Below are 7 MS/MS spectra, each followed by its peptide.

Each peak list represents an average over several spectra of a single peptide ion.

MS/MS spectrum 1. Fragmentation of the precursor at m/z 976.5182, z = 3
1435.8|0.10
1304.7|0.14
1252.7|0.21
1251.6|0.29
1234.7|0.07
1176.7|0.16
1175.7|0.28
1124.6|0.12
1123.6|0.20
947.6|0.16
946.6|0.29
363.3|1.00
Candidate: LDANL[Label:13C(6)]KDFEAQLASTETQVGNELAPL[Label:13C(6)]K (0.90)
Chemical formula: C115[13C]12H207N33O45
Intensity explained: 100%
Identified fragments: {"363.3": "y3", "946.6": "y9", "947.6": "y9 M+1", "1123.6": "b10", "1124.6": "b10 M+1", "1175.7": "y11", "1176.7": "y11 M+1", "1234.7": "b11-NH3", "1251.6": "b11", "1252.7": "b11 M+1", "1304.7": "y12", "1435.8": "b13"}

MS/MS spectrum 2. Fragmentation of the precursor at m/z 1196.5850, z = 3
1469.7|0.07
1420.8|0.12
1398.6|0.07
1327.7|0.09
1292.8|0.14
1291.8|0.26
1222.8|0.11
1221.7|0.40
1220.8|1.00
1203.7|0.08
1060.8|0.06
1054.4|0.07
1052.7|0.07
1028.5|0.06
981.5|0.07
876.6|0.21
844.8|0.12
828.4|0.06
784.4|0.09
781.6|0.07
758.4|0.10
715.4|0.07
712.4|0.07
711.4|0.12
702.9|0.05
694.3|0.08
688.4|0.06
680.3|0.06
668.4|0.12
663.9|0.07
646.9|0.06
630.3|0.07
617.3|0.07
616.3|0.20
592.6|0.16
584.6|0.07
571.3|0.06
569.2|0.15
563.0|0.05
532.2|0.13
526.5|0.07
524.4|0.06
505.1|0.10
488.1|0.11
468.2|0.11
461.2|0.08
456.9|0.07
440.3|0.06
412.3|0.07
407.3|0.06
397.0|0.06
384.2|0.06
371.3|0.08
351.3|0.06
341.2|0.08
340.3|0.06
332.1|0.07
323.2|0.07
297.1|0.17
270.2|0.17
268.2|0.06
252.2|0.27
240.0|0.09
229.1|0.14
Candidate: AAPMMQQPAQSNAAAPATVPSM[Oxidation]EAPAAAEISGHIVR (0.90)
Chemical formula: C151H247N45O50S3
Intensity explained: 42%
Identified fragments: {"371.3": "b4", "524.4": "y4", "630.3": "b6", "668.4": "y6", "758.4": "b7", "781.6": "y7", "784.4": "y15(2+)", "876.6": "y17(2+)", "981.5": "y9", "1052.7": "y10", "1054.4": "b10", "1060.8": "y21(2+)", "1203.7": "y12-NH3", "1220.8": "y12", "1221.7": "y12 M+1", "1291.8": "y13", "1292.8": "y13 M+1", "1420.8": "y14"}

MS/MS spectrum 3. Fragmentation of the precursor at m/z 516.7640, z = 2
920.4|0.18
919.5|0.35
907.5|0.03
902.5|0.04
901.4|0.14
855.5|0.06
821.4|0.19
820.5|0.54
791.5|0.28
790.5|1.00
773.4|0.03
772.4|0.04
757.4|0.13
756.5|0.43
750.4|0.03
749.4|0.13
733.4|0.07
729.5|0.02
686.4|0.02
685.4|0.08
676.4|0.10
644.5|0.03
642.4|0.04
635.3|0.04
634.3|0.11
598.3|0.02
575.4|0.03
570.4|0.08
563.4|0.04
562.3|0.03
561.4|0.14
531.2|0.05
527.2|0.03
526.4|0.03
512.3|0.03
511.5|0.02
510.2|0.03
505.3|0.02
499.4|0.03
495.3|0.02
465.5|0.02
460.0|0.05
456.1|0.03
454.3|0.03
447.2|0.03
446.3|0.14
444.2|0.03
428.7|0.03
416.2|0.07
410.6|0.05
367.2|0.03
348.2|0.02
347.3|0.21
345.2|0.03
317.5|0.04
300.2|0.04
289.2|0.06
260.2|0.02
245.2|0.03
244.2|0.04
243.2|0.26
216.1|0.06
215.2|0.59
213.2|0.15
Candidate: LEGGN[Deamidated]DVSLK (0.99)
Chemical formula: C43H73N11O18
Intensity explained: 54%
Identified fragments: {"215.2": "a2", "243.2": "b2", "260.2": "y2", "300.2": "b3", "347.3": "y3", "444.2": "a5", "446.3": "y4", "447.2": "y4 M+1", "454.3": "b5-H2O", "561.4": "y5", "562.3": "y5 M+1", "676.4": "y6", "733.4": "y7", "772.4": "y8-H2O", "790.5": "y8", "791.5": "y8 M+1", "901.4": "y9-H2O", "919.5": "y9", "920.4": "y9 M+1"}

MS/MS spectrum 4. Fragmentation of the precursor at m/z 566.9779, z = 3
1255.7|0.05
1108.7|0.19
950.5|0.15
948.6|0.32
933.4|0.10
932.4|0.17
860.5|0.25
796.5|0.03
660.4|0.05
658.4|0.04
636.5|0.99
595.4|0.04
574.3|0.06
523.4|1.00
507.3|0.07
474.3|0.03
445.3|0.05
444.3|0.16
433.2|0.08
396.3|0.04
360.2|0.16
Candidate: GTGDLFC[Carbamidomethyl]AQLISGLL[Label:13C(6)]K (0.90)
Chemical formula: C69[13C]6H125N19O23S
Intensity explained: 87%
Identified fragments: {"444.3": "b5", "445.3": "b5 M+1", "523.4": "y5", "574.3": "b6-NH3", "636.5": "y6", "860.5": "y8-NH3", "932.4": "b9-H2O", "933.4": "b9-H2O M+1", "948.6": "y9", "950.5": "b9", "1108.7": "y10", "1255.7": "y11"}

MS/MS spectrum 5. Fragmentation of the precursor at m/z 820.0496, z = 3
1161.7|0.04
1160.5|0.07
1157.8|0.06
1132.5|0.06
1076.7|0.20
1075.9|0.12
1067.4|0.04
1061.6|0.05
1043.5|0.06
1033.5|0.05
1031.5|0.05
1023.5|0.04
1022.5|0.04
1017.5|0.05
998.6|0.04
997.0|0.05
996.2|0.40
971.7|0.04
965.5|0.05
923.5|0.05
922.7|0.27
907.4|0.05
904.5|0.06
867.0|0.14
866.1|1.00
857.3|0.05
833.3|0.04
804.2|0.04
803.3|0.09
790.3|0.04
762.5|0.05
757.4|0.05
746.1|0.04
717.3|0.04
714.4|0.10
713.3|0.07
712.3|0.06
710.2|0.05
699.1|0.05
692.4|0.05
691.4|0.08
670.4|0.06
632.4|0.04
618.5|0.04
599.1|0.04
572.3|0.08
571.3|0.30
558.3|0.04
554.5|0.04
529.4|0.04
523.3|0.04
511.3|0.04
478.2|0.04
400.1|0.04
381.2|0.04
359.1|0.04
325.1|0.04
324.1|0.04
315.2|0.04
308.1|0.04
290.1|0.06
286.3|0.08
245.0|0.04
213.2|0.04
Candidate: GSYC[Carbamidomethyl]FIPTERDDIFSVPSPDR (0.99)
Chemical formula: C108H160N28O36S
Intensity explained: 47%
Identified fragments: {"308.1": "b3", "571.3": "y5", "572.3": "y5 M+1", "670.4": "y6", "757.4": "y7", "866.1": "y15(2+)", "904.5": "y8", "922.7": "y16(2+)", "996.2": "y17(2+)", "1017.5": "y9", "1075.9": "y18(2+) or b19-H2O(2+)", "1132.5": "y10"}

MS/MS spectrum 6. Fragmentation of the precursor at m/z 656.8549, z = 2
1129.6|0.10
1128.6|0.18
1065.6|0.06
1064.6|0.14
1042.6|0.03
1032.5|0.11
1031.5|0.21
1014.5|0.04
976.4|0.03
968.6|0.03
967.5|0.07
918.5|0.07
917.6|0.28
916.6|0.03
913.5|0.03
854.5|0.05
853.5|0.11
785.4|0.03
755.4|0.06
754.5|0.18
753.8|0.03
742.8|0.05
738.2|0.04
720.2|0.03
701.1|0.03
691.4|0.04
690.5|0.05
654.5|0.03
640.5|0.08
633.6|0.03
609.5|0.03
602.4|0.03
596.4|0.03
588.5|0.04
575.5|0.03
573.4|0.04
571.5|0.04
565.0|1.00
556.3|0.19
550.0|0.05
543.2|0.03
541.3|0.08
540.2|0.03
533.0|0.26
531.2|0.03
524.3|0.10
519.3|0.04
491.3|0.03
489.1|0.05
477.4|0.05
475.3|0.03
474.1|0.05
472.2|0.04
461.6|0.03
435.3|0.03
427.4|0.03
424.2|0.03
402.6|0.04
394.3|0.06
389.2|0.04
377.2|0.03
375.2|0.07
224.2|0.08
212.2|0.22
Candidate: AIPNYNVM[Oxidation]GL[Label:13C(6)]AK (0.99)
Chemical formula: C52[13C]6H95N15O17S
Intensity explained: 47%
Identified fragments: {"377.2": "y4-NH3", "394.3": "y4", "524.3": "y5-NH3", "565.0": "y10(2+)", "640.5": "y6", "754.5": "y7", "917.6": "y8", "918.5": "y8 M+1", "976.4": "b9", "1014.5": "y9-NH3", "1031.5": "y9", "1032.5": "y9 M+1", "1128.6": "y10", "1129.6": "y10 M+1"}

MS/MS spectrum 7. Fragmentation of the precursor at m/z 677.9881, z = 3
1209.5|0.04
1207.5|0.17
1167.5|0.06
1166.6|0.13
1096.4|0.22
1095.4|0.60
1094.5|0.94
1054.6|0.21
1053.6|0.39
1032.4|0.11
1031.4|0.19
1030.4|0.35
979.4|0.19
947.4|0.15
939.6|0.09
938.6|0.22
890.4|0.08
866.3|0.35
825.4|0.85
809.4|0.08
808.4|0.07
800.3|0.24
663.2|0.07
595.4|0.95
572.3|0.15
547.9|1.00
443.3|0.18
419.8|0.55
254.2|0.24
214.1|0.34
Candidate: FM[Oxidation]DDHGFLDIETPML[Label:13C(6)]TK (0.90)
Chemical formula: C84[13C]6H136N20O29S2
Intensity explained: 67%
Identified fragments: {"547.9": "b9(2+)", "595.4": "y5", "808.4": "y7-NH3", "825.4": "y7", "866.3": "b7", "938.6": "y8", "939.6": "y8 M+1", "979.4": "b8", "1053.6": "y9", "1054.6": "y9 M+1", "1094.5": "b9", "1095.4": "b9 M+1", "1166.6": "y10", "1167.5": "y10 M+1", "1207.5": "b10"}

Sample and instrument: The biological material was derived from Escherichia coli. The experiment used HCD for fragmentation. Fragment masses are of low resolution, good to about 0.5 m/z.